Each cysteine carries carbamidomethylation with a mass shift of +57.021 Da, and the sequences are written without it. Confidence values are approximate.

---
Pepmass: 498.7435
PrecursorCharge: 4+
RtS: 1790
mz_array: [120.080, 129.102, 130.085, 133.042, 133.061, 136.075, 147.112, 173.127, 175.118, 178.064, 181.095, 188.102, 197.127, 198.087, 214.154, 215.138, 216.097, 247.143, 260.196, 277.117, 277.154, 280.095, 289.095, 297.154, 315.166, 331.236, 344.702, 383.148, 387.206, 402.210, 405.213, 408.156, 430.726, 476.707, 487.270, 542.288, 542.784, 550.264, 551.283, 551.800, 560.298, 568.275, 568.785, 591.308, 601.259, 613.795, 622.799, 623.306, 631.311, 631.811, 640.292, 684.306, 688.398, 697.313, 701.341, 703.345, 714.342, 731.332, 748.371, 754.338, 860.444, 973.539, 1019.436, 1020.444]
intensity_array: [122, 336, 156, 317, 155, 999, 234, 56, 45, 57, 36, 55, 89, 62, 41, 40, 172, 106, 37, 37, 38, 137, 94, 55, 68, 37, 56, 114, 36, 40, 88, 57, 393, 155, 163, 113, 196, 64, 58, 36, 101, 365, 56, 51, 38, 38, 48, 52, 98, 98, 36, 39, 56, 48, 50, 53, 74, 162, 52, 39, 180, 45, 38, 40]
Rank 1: KFEYYCQIGDKDNALK (confident, 99%)
Error: -0.5 ppm | Matched intensity: 69% | Backbone bonds with an ion: 11 of 15 | Protein match: 26S proteasome non-ATPase regulatory subunit 6 (rpn-7, Q20585) | Taxon: Caenorhabditis elegans | Precursor neutral mass: 1990.945 Da | Order not shown by the fragments: K1-E3, C6-Q7, D12-N13
Annotation:
ion	m/z
immonium Y	136.075
y8++	430.726
b4	568.275
y1-H2O	129.102
immonium C(cam)	133.042
y1	147.112
y10-NH3++	542.784
y8	860.444
y9++	487.270
b5	731.332
y1-NH3	130.085
immonium F	120.080
y5-H2O	542.288
y5	560.298
y11++ iso1	631.811
y11++	631.311
int(CQ)	289.095
b3	405.213
b4-H2O	550.264
y6++	344.702
y6	688.398
a5	703.345
y11-NH3++ iso1	623.306
y11-NH3++	622.799
y9	973.539
y7++	402.210
b7 iso1	1020.444
b7	1019.436
y2	260.196
y3	331.236
int(FE)	277.117
b3-H2O	387.206

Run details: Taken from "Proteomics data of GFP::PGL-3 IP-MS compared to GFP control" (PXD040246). The material is from Caenorhabditis elegans. Recorded for this sample: material: embryos; treatment: heat stress (26 °C); extract: GFP-Trap immunoprecipitation. Proteolysis: trypsin. The measurements used Orbitrap Exploris 480 as the mass spectrometer and HCD for fragmentation.